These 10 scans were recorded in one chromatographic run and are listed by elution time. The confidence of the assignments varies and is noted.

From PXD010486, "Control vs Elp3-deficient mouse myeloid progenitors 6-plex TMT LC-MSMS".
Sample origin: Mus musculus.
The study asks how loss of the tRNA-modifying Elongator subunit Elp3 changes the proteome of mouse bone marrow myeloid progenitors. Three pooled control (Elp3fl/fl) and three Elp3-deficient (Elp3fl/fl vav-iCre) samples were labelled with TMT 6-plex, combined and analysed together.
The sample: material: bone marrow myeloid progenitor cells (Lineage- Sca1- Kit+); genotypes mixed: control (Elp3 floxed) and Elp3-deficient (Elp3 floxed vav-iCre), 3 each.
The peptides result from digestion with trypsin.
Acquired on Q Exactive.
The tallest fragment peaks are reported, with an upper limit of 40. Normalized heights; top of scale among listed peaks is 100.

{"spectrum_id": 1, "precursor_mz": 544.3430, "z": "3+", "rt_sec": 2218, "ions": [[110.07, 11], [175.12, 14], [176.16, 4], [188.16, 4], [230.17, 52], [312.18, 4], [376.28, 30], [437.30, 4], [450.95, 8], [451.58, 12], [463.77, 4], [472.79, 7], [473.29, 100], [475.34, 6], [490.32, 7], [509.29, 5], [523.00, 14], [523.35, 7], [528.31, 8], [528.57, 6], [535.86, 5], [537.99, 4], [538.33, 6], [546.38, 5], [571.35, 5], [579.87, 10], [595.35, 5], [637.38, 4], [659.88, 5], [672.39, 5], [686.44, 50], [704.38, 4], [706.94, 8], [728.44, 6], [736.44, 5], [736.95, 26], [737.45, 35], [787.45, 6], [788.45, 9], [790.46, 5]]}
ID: K(tmt)DK(tmt)DPVNK(tmt) (0.70) / (tmt)-KDK(tmt)DPVNK(tmt) (0.05) / anything else (0.25)
The peaks do not settle the modification site.
Fragment ions (top candidate): 473.29 b2; 230.17 cleaved tag; 686.44 y4; 376.28 y1; 579.87 y6(2+); 490.32 y2; 571.35 b6(2+); 637.38 y7(2+)

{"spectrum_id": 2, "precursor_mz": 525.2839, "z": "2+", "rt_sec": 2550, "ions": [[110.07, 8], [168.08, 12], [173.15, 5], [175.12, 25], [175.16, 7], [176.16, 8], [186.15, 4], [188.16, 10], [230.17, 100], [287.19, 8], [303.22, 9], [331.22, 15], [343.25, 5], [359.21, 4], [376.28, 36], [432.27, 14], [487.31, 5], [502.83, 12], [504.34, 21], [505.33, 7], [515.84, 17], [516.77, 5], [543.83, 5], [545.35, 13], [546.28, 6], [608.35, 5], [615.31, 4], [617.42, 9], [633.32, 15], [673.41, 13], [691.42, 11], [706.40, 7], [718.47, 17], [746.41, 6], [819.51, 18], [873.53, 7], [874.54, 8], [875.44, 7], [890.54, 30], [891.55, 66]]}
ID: (tmt)-GMGASLER (0.80) / anything else (0.20)
Fragment ions: 230.17 cleaved tag; 175.12 y1; 633.32 b5; 287.19 b1; 875.44 b7; 546.28 b4; 746.41 b6; 516.77 parent-NH3(2+); 615.31 b5-H2O

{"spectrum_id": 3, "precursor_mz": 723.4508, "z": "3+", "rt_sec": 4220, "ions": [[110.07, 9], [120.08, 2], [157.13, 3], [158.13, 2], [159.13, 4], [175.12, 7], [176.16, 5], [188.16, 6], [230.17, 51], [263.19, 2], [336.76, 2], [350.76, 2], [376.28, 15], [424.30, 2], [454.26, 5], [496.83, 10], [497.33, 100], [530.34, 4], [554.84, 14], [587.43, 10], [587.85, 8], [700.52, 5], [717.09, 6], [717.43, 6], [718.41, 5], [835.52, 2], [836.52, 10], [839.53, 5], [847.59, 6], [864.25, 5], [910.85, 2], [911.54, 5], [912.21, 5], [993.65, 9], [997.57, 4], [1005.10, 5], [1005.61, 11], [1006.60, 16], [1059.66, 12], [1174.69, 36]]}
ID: (tmt)-K(tmt)LFPDDPYK(tmt)K(tmt) via the M+1 peak (0.99)
Modifications: a TMT 6/10/11-plex tag on the N-terminus, a TMT 6/10/11-plex tag on K1, a TMT 6/10/11-plex tag on K9 and a TMT 6/10/11-plex tag on K10
Calculated monoisotopic mass: 2166.3224 Da
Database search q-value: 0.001
Protein: Glutathione S-transferase omega-1 (Gsto1, O09131)
Location: 101-110
Fragment ions: 497.33 y4(2+); 230.17 cleaved tag; 1174.69 b6; 376.28 y1; 554.84 y5(2+); 1059.66 b5; 587.43 b1; 993.65 y4; 587.85 b6(2+); 847.59 b3; 717.43 parent-NH3(3+); 700.52 b2; 530.34 b5(2+); 424.30 b3(2+); 350.76 b2(2+); 120.08 F immonium

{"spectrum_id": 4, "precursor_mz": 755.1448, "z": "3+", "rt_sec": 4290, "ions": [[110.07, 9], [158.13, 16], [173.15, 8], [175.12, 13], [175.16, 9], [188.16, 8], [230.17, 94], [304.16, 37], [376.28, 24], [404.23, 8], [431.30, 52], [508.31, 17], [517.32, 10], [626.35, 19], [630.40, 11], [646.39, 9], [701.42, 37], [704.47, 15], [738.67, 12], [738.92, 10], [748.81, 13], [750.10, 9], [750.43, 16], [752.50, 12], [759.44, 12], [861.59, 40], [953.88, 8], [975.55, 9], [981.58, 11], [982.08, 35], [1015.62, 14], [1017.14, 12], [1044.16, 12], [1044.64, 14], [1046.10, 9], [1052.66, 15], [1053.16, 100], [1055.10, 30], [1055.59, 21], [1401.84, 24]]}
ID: (tmt)-SSLLEK(tmt)GLDGAK(tmt)K(tmt) via the M+1 peak (0.99)
Modifications: a TMT 6/10/11-plex tag on the N-terminus, a TMT 6/10/11-plex tag on K6, a TMT 6/10/11-plex tag on K12 and a TMT 6/10/11-plex tag on K13
Calculated monoisotopic mass: 2261.4130 Da
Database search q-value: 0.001
Protein: Dermcidin (DCD, P81605)
Location: 63-75
Fragment ions: 230.17 cleaved tag; 431.30 y4(2+); 861.59 y4; 701.42 b9(2+); 376.28 y1; 1401.84 b9; 748.81 parent-H2O(3+); 752.50 y8(2+); 759.44 b5; 630.40 b4; 517.32 b3; 404.23 b2

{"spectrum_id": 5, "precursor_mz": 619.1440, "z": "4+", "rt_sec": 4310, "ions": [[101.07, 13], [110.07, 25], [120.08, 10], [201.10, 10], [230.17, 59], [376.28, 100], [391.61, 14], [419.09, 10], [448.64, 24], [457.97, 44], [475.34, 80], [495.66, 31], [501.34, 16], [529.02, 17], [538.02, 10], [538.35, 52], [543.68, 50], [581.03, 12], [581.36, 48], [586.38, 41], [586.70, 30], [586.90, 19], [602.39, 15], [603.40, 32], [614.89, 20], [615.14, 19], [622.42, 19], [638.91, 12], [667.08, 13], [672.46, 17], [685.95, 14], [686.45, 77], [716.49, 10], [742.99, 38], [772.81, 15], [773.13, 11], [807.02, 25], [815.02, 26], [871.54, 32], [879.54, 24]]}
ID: no reliable match

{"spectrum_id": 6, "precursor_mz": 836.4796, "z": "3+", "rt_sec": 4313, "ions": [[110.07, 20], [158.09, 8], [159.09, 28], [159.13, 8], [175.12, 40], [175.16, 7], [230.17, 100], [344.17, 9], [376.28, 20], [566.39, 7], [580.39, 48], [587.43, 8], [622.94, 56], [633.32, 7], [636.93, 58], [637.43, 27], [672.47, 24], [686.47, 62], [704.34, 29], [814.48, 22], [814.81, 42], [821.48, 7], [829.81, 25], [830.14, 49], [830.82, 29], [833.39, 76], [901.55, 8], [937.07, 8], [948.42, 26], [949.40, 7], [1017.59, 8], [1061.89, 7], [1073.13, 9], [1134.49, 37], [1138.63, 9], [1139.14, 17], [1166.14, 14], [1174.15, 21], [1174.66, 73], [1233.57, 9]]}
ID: (tmt)-K(tmt)K(tmt)TNLVWDEASGQWR via the M+2 peak (0.99)
Modifications: a TMT 6/10/11-plex tag on the N-terminus, a TMT 6/10/11-plex tag on K1 and a TMT 6/10/11-plex tag on K2
Calculated monoisotopic mass: 2504.4108 Da
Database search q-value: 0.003
Protein: Ribosome biogenesis regulatory protein homolog (Rrs1, Q9CYH6)
Location: 127-141
Fragment ions: 230.17 cleaved tag; 833.39 y7; 686.47 b6(2+); 636.93 b5(2+); 830.14 parent-NH3(3+); 580.39 b4(2+); 175.12 y1; 1134.49 y9; 704.34 y6; 159.09 W immonium; 948.42 y8; 829.81 parent-H2O(3+); 1166.14 b14(2+); 1073.13 b13(2+); 344.17 y2-NH3; 1233.57 y10; 587.43 b1; 158.09 y1-NH3; 937.07 b10(2+); 901.55 b9(2+); 633.32 y5

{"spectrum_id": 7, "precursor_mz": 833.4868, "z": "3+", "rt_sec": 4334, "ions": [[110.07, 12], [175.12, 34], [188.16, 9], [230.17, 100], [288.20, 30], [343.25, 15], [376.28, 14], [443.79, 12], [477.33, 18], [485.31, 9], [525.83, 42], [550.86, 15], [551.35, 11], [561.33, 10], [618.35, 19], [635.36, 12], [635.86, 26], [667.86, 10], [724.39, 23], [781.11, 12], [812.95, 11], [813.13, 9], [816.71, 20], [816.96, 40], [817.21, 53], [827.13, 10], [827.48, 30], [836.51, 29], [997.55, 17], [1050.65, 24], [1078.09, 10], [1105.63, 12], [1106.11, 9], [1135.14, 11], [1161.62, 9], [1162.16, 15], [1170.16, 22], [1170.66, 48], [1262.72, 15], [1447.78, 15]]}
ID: (tmt)-LYEK(tmt)ENPDIYK(tmt)ELR via the M+1 peak (0.90)
Modifications: a TMT 6/10/11-plex tag on the N-terminus, a TMT 6/10/11-plex tag on K4 and a TMT 6/10/11-plex tag on K11
Calculated monoisotopic mass: 2496.4197 Da
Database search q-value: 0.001
Protein: WW domain-binding protein 11 (Wbp11, Q923D5)
Location: 95-108
Fragment ions: 230.17 cleaved tag; 525.83 y6(2+); 175.12 y1; 288.20 y2; 827.48 parent-NH3(3+); 1050.65 y6; 724.39 b8(2+); 618.35 b6(2+); 1162.16 b13(2+); 1447.78 b8; 343.25 b1; 1262.72 y8; 635.36 b3; 1105.63 b12(2+); 561.33 b5(2+); 1078.09 y13(2+); 827.13 parent-H2O(3+)

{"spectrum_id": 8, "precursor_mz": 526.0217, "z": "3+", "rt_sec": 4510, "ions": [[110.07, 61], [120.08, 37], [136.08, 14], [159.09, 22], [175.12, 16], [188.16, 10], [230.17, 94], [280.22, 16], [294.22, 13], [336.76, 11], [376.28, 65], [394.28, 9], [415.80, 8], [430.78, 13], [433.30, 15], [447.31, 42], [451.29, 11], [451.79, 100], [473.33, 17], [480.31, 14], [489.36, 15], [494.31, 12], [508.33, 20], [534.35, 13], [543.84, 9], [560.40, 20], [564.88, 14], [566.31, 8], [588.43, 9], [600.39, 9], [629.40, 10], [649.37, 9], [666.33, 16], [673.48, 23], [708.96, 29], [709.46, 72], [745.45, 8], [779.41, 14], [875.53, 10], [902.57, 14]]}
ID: (tmt)-K(tmt)ISDILAK(tmt) via the M+1 peak (0.99)
Modifications: a TMT 6/10/11-plex tag on the N-terminus, a TMT 6/10/11-plex tag on K1 and a TMT 6/10/11-plex tag on K8
Calculated monoisotopic mass: 1574.0376 Da
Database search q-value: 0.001
Protein: Protein CMSS1 (Cmss1, Q9CZT6)
Location: 74-81
Fragment ions: 451.79 b4(2+); 230.17 cleaved tag; 376.28 y1; 447.31 y2; 673.48 y4; 508.33 b5(2+); 560.40 y3; 564.88 b6(2+); 902.57 b4; 294.22 b1(2+); 875.53 y6; 394.28 b3(2+); 600.39 b7(2+)

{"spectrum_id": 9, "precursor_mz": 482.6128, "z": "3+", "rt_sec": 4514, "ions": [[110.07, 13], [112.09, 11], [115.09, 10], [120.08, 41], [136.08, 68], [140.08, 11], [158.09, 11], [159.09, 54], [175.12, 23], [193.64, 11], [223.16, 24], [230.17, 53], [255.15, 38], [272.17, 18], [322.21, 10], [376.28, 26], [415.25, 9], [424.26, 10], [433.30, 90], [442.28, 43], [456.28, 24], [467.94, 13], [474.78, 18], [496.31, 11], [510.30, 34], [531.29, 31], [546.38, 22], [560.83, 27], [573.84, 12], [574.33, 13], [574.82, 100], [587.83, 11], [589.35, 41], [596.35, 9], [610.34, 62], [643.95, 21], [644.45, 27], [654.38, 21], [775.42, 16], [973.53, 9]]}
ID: (tmt)-RSPTWFGIPR (0.99)
Modifications: a TMT 6/10/11-plex tag on the N-terminus
Calculated monoisotopic mass: 1444.8142 Da
Mass error: +1.6 ppm
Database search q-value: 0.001
Protein: General transcription factor II-I (Gtf2i, Q9ESZ8)
Location: 619-628
Cleavage: one end was not made by the enzyme
Fragment ions: 159.09 W immonium; 230.17 cleaved tag; 442.28 y4; 589.35 y5; 120.08 F immonium; 255.15 y2-NH3; 531.29 b7(2+); 456.28 b2-NH3; 175.12 y1; 654.38 b4-NH3; 272.17 y2; 775.42 y6; 193.64 b1(2+); 112.09 R-NH3 immonium; 587.83 b8(2+); 158.09 y1-NH3; 973.53 y8

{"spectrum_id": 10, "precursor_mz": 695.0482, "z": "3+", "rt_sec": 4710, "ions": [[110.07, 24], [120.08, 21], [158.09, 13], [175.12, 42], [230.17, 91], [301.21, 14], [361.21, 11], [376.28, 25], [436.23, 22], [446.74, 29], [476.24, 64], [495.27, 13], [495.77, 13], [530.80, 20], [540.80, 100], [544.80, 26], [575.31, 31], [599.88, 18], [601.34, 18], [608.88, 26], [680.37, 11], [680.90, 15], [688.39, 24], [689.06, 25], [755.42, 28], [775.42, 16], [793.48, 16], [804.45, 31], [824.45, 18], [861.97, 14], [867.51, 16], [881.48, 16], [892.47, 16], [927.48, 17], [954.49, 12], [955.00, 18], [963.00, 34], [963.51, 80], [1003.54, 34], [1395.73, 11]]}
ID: (tmt)-MDVISIDK(tmt)TGENFR (0.99)
Modifications: a TMT 6/10/11-plex tag on the N-terminus and a TMT 6/10/11-plex tag on K8
Calculated monoisotopic mass: 2082.1185 Da
Mass error: +2.0 ppm
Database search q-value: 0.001
Protein: Small ribosomal subunit protein eS4 (Rps4x, P62702)
Location: 87-100
Cleavage: one end was not made by the enzyme
Fragment ions: 540.80 y7(2+); 230.17 cleaved tag; 476.24 b2; 175.12 y1; 1003.54 b7; 575.31 b3; 804.45 y12(2+); 688.39 b4; 436.23 y3; 120.08 F immonium; 824.45 b11(2+); 775.42 b5; 881.48 b12(2+); 680.90 b8(2+); 861.97 y13(2+); 158.09 y1-NH3; 361.21 b1